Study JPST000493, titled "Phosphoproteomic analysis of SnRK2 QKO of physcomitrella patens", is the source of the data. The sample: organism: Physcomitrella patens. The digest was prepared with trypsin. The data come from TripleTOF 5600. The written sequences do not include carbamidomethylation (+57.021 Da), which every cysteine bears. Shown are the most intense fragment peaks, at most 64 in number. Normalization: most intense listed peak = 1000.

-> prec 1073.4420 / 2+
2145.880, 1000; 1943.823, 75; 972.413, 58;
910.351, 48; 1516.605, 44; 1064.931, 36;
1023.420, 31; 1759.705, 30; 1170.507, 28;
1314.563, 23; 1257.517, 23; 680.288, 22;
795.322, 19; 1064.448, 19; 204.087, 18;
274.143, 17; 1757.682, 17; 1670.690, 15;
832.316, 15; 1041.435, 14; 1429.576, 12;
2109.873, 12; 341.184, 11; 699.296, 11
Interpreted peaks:
680.288 → y5
795.322 → y6
910.351 → y7
1023.420 → y8
1170.507 → y9
1257.517 → y10
1314.563 → y11
1429.576 → y12
1516.605 → y13
1759.705 → y15
832.316 → b8
699.296 → b7-H2O
1041.435 → precursor-CH4SO(2+)
1064.448 → precursor-H2O(2+)
1064.931 → precursor-NH3(2+)
2145.880 → precursor
Best hit: EGTVDQSDGSFLDDEQM(ox)EK 99%
Matched intensity: 86% | Cleavages seen: 10 of 18 | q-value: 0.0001